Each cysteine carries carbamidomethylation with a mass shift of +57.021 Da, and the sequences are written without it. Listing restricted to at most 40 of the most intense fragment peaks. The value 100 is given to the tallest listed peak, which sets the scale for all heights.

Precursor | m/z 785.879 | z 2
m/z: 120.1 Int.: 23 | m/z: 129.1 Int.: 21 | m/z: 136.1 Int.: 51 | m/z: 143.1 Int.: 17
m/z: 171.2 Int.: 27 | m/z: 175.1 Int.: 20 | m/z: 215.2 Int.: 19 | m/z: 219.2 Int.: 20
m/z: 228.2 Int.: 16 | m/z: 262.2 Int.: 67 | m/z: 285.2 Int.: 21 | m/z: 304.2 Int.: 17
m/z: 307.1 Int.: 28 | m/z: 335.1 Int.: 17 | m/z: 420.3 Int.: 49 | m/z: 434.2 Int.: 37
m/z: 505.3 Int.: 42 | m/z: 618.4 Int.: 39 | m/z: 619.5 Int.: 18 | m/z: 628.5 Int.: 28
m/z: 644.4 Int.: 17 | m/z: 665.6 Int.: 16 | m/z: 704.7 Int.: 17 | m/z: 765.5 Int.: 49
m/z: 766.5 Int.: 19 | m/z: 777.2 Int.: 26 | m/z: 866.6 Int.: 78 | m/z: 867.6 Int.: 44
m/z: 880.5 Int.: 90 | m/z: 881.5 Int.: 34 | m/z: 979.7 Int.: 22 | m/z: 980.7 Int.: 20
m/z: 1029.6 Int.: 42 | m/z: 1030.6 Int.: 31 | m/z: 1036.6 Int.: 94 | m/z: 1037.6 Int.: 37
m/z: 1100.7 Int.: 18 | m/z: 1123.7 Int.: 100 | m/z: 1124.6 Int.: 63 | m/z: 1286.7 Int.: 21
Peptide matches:
- LGGGYSGVDFLAGDSR (confidence 99%)
Monoisotopic mass: 1569.7423 Da
Intensity explained: 66%
Cleavages seen: 13 of 15
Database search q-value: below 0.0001
Organism: Toxoplasma gondii
Stretches of unproven order: L1-G2, G13-D14
Matched peaks: 120.1 (Imm-F); 136.1 (Imm-Y); 143.1 (a2); 171.2 (b2); 175.1 (y1); 228.2 (b3); 262.2 (y2); 285.2 (b4); 434.2 (y4); 505.3 (y5); 618.4 (y6); 619.5 (y6 M+1); 765.5 (y7); 766.5 (y7 M+1); 777.2 (parent-18^2+); 880.5 (y8); 881.5 (y8 M+1); 979.7 (y9); 1036.6 (y10); 1037.6 (y10 M+1); 1123.7 (y11); 1124.6 (y11 M+1); 1286.7 (y12)

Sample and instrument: The analysed material came from Toxoplasma gondii. Proteins were proteolysed with trypsin. MS instrument: Orbitrap Eclipse. Fragment masses are of low resolution, good to about 0.5 m/z.